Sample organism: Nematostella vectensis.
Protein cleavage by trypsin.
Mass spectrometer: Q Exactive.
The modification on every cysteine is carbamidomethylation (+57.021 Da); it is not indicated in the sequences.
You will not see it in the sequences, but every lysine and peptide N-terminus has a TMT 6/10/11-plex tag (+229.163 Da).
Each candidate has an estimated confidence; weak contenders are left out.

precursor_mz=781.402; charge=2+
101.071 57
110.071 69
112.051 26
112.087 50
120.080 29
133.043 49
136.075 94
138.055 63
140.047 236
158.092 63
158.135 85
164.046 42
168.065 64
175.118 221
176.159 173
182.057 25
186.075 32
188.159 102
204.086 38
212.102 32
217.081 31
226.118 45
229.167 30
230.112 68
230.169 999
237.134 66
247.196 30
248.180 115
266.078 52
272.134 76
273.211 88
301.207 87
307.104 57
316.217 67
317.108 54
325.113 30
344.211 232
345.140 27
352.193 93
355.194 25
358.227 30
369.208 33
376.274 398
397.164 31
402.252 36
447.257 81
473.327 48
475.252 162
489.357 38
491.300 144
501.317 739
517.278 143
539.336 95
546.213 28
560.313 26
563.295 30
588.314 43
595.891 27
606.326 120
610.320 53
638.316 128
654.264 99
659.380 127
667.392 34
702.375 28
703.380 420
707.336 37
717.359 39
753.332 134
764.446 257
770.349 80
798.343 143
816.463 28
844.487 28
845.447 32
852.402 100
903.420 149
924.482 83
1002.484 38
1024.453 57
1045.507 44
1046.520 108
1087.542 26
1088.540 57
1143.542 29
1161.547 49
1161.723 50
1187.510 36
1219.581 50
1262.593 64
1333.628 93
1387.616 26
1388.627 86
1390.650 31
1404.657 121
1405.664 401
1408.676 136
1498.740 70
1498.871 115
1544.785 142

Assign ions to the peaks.
230.169 → intact tag
376.274 → y1
764.446 → y4
344.211 → b1
475.252 → b2
798.343 → b4
638.316 → b3
539.336 → y2
136.075 → imm Y
924.482 → y5
447.257 → a2
770.349 → a4
316.217 → a1
101.071 → imm Q
610.320 → a3
133.043 → imm C(cam)
667.392 → y3
1087.542 → y6

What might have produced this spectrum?
1) NMYCPQYK: 99%